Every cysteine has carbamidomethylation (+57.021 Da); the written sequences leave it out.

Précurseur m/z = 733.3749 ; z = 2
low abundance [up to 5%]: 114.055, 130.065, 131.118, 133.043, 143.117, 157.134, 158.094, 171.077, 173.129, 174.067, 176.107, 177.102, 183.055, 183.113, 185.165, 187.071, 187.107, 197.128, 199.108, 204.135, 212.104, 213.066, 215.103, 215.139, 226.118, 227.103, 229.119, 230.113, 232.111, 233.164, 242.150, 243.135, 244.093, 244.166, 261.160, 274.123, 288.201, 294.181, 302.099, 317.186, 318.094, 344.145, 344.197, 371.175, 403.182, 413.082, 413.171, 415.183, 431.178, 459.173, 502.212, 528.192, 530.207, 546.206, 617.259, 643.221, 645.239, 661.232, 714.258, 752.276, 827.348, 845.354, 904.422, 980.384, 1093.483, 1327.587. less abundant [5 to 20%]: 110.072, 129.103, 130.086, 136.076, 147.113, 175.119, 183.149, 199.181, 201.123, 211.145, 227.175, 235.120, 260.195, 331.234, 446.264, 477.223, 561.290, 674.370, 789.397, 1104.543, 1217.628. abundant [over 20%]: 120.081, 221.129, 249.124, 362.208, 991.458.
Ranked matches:
1. TFLISDDLDDALK (99%)
Calculated monoisotopic mass: 1464.7348 Da
Mass error: +0.3 ppm
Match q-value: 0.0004
Organism: Spodoptera frugiperda
Fragment annotation:
147.113	y1
260.195	y2
331.234	y3
446.264	y4
561.290	y5
674.370	y6
789.397	y7
904.422	y8
991.458	y9
1104.543	y10
1217.628	y11
249.124	b2
362.208	b3
129.103	y1-H2O
130.086	y1-NH3
344.197	b3-H2O
221.129	a2
173.129	internal-IS-CO
183.113	internal-IS-H2O
187.071	internal-DA
199.181	internal-LI-CO
201.123	internal-IS
227.175	internal-LI
229.119	internal-DL
233.164	internal-FL-CO
261.160	internal-FL
302.099	internal-DDA
318.094	internal-SDD
344.145	internal-DDL
415.183	internal-LDDA
431.178	internal-ISDD
459.173	internal-DDLD
120.081	F immonium

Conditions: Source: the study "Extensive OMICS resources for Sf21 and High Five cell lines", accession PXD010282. Species listed for the study: Spodoptera frugiperda and Trichoplusia ni. Sample details: strain: Sf21; material: cells; extract: tryptic peptides, high pH reversed-phase prefractionated; method: MaxQuant Andromeda peak list, HCD FTMS. The peptides come from proteins digested with trypsin. Peaks come from MaxQuant's processed lists, in which most multiply charged fragments are given as 1+.